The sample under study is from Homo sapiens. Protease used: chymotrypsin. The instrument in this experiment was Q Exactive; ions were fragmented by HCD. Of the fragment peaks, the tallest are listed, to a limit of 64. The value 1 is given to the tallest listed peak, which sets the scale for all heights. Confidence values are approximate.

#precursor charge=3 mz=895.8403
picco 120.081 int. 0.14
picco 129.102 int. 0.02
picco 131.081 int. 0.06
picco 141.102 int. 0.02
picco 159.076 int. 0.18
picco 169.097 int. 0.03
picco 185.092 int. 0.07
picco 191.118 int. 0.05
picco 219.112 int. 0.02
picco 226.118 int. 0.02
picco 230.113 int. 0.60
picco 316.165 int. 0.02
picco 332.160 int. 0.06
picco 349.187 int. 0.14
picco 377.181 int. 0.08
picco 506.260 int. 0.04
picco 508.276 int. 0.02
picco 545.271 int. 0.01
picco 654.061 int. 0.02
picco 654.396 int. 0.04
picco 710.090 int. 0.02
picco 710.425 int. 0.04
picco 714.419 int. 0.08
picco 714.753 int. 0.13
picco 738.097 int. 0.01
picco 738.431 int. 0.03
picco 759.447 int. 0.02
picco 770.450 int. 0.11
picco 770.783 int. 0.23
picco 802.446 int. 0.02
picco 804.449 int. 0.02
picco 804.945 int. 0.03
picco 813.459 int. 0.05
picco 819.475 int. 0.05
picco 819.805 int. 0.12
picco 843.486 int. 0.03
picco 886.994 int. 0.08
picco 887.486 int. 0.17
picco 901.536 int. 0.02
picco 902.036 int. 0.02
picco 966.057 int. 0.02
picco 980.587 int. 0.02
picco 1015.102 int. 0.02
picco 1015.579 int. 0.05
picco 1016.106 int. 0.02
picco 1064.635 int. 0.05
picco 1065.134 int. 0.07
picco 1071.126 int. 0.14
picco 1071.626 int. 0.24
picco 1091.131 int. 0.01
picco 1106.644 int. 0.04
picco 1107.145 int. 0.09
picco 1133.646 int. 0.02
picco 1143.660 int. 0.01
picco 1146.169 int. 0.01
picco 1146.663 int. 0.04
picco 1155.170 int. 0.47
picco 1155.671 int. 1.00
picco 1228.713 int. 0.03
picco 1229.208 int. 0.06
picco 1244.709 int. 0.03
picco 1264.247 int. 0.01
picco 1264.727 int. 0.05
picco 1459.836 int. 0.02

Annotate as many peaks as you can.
{"506.260": "y4", "802.446": "y7 +PKA", "1143.660": "y10 +KGR", "1244.709": "y11 +T", "1459.836": "y13 +SK", "901.536": "y16 2+ +KTI", "966.057": "y17 2+ +E", "1071.126": "y19 2+ +PI", "1106.644": "y20 2+ +A", "1155.170": "y21 2+ +P", "1228.713": "y22 2+ +F", "819.475": "y22 3+", "159.076": "b2 +SA", "230.113": "b3 +A", "377.181": "b4 +F", "545.271": "b6 +PA", "1146.169": "y21-H2O 2+", "1146.663": "y21-NH3 2+", "131.081": "a2", "349.187": "a4", "316.165": "int AFP", "508.276": "int PAPIE", "120.081": "imm F", "819.805": "y22 3+ isotope", "902.036": "y16 2+ isotope", "1071.626": "y19 2+ isotope", "1107.145": "y20 2+ isotope", "1155.671": "y21 2+ isotope", "1229.208": "y22 2+ isotope"}

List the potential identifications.
1) SAAFPAPIEKTISKTKGRPKAPQVY - very strong